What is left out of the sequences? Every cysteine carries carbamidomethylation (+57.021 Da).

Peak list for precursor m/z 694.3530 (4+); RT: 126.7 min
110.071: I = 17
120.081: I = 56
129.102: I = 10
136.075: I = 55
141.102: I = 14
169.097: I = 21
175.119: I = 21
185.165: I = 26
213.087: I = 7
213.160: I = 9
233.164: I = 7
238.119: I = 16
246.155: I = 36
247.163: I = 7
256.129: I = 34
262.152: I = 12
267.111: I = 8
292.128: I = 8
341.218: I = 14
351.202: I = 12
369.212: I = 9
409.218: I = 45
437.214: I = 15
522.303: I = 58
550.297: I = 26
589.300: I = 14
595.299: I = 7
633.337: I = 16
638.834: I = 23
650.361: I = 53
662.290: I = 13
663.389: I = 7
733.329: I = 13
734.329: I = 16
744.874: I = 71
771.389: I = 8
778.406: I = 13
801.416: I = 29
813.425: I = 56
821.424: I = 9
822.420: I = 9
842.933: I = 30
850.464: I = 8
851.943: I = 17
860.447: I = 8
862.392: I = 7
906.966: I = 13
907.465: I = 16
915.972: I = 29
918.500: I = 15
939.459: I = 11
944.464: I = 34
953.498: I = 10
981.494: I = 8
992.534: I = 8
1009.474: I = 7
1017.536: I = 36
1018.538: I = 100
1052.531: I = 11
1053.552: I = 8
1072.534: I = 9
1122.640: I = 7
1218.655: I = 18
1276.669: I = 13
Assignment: GLEHLLDENRVPDLTQMYQLFSR
Assignment confidence: 0.99
Molecular formula: C122H192N34O38S
Precursor mass error: -1.0 ppm
Intensity explained: 59%
Bond coverage: 16 of 22
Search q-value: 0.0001
From protein: Cullin-4A (Cul4a, Q3TCH7)
Residues: 306-328
Order not fixed by the main ion series: G1-H4, E8-R10, P12-D13
Fragment ions:
110.071: imm(H)
120.081: imm(F)
136.075: imm(Y)
175.119: y1
213.087: int. PD
262.152: y2
267.111: int. EH
292.128: int. YQ
409.218: y3
437.214: b4
522.303: y4
550.297: b5
589.300: b10++
633.337: y5-NH3
638.834: b11++
650.361: y5
663.389: b6
744.874: b13++
778.406: b7
801.416: b14++
813.425: y6
842.933: b15-H2O++
851.943: b15++
906.966: b16-H2O++
907.465: b16-H2O++ isotope
915.972: b16++
944.464: y7
981.494: b17++
1072.534: y8
1276.669: b11

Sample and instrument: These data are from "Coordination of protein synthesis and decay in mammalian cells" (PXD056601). The sample material stems from Mus musculus. The sample was digested using trypsin. The peptide ions were fragmented by HCD; the mass spectrometer was Orbitrap Exploris 480.